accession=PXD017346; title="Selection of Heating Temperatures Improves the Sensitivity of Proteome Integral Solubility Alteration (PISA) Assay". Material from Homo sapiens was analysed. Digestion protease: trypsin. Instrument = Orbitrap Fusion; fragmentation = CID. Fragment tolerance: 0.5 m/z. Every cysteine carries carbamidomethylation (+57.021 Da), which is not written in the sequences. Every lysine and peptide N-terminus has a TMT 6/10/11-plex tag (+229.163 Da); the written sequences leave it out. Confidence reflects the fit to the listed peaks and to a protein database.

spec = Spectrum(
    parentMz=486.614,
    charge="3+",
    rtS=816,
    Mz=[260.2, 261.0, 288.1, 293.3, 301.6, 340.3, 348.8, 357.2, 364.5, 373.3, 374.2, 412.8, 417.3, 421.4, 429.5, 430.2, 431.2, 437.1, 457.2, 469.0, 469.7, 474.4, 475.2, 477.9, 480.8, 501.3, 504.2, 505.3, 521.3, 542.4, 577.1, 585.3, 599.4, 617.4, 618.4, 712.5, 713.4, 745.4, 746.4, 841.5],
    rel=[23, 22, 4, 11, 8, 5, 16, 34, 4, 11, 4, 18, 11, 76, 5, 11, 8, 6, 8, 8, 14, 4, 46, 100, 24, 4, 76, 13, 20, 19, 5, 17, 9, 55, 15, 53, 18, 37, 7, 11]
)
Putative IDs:
1. LNQQQLSELR | 99%
Calculated monoisotopic mass: 1456.8201 Da; Share of listed intensity explained: 66%; Backbone bonds with an ion: 7 of 9; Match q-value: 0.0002; Source protein: Protein Hook homolog 2 (HOOK2, Q96ED9); Organism: Homo sapiens; Stretches of unproven order: L1-N2, L9-R10
Annotated peaks: [(288.1, "y2"), (293.3, "b3^2"), (357.2, "b4^2"), (373.3, "y6^2"), (417.3, "y3"), (421.4, "b5^2"), (457.2, "b2"), (469.0, "b6-H2O^2"), (477.9, "b6^2"), (480.8, "p-H2O^3"), (501.3, "y8^2"), (504.2, "y4"), (505.3, "y4+i"), (521.3, "b7^2"), (577.1, "b8-H2O^2"), (585.3, "b3"), (599.4, "y5-H2O"), (617.4, "y5"), (618.4, "y5+i"), (745.4, "y6"), (746.4, "y6+i"), (841.5, "b5")]